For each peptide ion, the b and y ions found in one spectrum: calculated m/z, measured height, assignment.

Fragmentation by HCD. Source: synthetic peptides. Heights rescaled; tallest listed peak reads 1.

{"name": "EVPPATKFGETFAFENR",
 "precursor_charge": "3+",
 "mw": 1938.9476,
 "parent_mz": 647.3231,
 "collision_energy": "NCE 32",
 "mz": [175.119,229.118,283.140,289.162,418.204,565.273,636.310,673.330,723.854,759.373,783.378,807.899,856.426,884.426,1013.469,1070.490,1217.559,1345.654,1446.701],
 "ab": [0.07,0.12,0.04,0.22,0.18,0.71,0.65,0.09,0.12,0.25,0.32,1.00,0.88,0.25,0.08,0.32,0.41,0.04,0.02],
 "label": ["y1","b2","y4++","y2","y3","y4","y5","y11++","y12++","y13++","y6","y14++","y15++","y7","y8","y9","y10","y11","y12"]}

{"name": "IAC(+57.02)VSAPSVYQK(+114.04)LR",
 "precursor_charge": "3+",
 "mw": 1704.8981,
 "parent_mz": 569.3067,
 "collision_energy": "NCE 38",
 "mz": [175.119,185.128,288.203,345.159,411.235,444.228,530.341,531.260,552.812,588.330,602.297,658.399,821.463,920.531,1007.563,1104.616,1175.653,1262.685,1361.754],
 "ab": [0.22,0.18,0.19,0.23,0.04,0.04,0.45,0.02,0.26,0.01,0.08,0.67,1.00,0.22,0.29,0.63,0.08,0.21,0.03],
 "label": ["y1","b2","y2","b3","y5++","b4","y3","b5","y8++","y9++","b6","y4","y5","y6","y7","y8","y9","y10","y11"]}

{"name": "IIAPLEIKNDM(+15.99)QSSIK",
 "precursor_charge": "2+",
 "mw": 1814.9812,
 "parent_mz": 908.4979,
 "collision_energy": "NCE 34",
 "mz": [147.113,227.175,260.197,298.213,347.229,395.265,434.261,508.349,562.320,590.306,637.392,654.827,709.355,711.369,759.895,795.414,824.382,938.425,1066.520,1179.604,1308.646,1518.783],
 "ab": [0.32,1.00,0.11,0.17,0.12,0.06,0.16,0.05,0.09,0.10,0.12,0.09,0.17,0.11,0.64,0.37,0.13,0.35,0.35,0.24,0.17,0.21],
 "label": ["y1","b2","y2","b3","y3","b4","y4","b5","y5","y10++","b6","y11++","y6","y12++","y13++","y14++","y7","y8","y9","y10","y11","y13"]}

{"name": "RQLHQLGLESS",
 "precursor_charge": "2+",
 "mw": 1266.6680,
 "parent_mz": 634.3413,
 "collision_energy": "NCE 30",
 "mz": [106.050,193.082,285.167,322.124,332.188,388.730,398.251,417.241,473.783,492.230,535.310,538.304,581.820,605.314,663.369,733.373,776.453,833.474,870.432,946.558,1075.601],
 "ab": [0.06,0.12,0.03,0.07,0.30,0.20,0.12,1.00,0.41,0.03,0.33,0.93,0.33,0.05,0.25,0.03,0.26,0.14,0.04,0.15,0.10],
 "label": ["y1","y2","b2","y3","b5++","b6++","b3","b7++","b8++","y5","b4","b9++","b10++","y6","b5","y7","b6","b7","y8","b8","b9"]}

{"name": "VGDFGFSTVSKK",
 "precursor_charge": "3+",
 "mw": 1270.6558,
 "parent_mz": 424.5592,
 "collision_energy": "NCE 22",
 "mz": [157.097,272.124,281.682,325.198,362.240,427.243,461.308,476.214,500.777,558.290,562.356,586.801,623.282,649.388,796.456,853.478],
 "ab": [0.05,0.02,0.02,0.04,0.04,0.04,0.04,0.03,0.16,0.19,0.04,1.00,0.02,0.07,0.02,0.05],
 "label": ["b2","b3","y5++","y6++","y3","y8++","y4","b5","y9++","y10++","y5","y11++","b6","y6","y7","y8"]}

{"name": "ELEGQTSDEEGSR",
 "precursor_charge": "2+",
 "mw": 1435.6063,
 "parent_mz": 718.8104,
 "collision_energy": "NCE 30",
 "mz": [175.119,243.134,319.172,372.177,448.215,577.258,692.285,779.317,880.364,1008.423,1065.444,1194.487],
 "ab": [0.05,0.28,0.20,0.08,0.08,0.22,0.24,0.70,1.00,0.17,0.82,0.42],
 "label": ["y1","b2","y3","b3","y4","y5","y6","y7","y8","y9","y10","y11"]}

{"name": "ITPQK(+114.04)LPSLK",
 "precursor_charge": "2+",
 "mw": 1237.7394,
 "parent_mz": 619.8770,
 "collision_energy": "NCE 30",
 "mz": [147.113,215.139,260.197,444.282,464.285,512.811,557.366,563.335,799.504,927.562,1024.615],
 "ab": [0.03,0.07,0.01,0.09,0.01,1.00,0.04,0.07,0.06,0.03,0.19],
 "label": ["y1","b2","y2","y4","y7++","y8++","y5","y9++","y6","y7","y8"]}

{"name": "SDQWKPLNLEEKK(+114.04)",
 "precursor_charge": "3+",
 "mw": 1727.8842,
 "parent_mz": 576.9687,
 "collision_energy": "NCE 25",
 "mz": [131.081,203.066,261.156,331.125,371.680,380.714,389.251,428.222,437.735,485.243,517.204,518.293,541.785,542.803,606.306,606.851,645.299,647.336,699.891,742.352,760.420,763.920,821.433,855.436,874.463,969.479,1082.563,1084.600,1340.648],
 "ab": [0.03,0.40,0.09,0.31,0.03,0.11,0.07,0.03,0.07,0.16,0.18,0.33,0.13,0.19,0.05,0.46,0.05,0.66,1.00,0.04,0.32,0.45,0.08,0.13,0.15,0.30,0.03,0.26,0.02],
 "label": ["y1++","b2","y1","b3","b6++","y5++","y2","b7++","y6++","b8++","b4","y3","b9++","y8++","b10++","y9++","b5","y4","y10++","b6","y5","y11++","y12++","b7","y6","b8","b9","y8","b11"]}